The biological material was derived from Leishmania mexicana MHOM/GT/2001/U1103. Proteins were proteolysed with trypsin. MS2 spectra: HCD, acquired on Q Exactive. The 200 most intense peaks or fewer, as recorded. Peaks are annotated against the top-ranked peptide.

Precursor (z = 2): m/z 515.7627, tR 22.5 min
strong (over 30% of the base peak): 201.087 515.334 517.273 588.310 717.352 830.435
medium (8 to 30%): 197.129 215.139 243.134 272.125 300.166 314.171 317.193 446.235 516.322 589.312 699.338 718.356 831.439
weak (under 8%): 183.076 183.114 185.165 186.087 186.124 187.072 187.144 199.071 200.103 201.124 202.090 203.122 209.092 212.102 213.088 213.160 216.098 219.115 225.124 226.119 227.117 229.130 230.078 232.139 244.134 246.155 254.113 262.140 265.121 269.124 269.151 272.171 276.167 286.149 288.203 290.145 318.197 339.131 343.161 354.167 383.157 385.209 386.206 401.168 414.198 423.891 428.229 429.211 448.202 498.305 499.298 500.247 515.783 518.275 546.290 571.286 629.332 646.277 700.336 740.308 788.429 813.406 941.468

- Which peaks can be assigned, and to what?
  * 246.155 = y2
* 317.193 = y3
* 446.235 = y4
* 588.310 = y6
* 717.352 = y7
* 830.435 = y8
* 201.087 = b2
* 314.171 = b3
* 229.130 = y2-NH3
* 300.166 = y3-NH3
* 428.229 = y4-H2O
* 429.211 = y4-NH3
* 500.247 = y5-NH3
* 571.286 = y6-NH3
* 286.149 = y6-NH3++
* 699.338 = y7-H2O
* 813.406 = y8-NH3
* 941.468 = y9-H2O
* 183.076 = b2-H2O
* 215.139 = internal EL-CO
* 225.124 = internal EL-H2O
* 243.134 = internal EL
* 254.113 = internal EAA-H2O
* 272.125 = internal EAA
* 343.161 = internal AAEA
* 385.209 = internal LEAA
* 401.168 = internal EAAE
* 202.090 = b2 isotope
* 318.197 = y3 isotope
* 589.312 = y6 isotope
* 700.336 = y7-H2O isotope
* 718.356 = y7 isotope
* 831.439 = y8 isotope

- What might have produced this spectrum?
  AELEAAEAAR
Confidence in the match: confident
Lower-ranked matches: -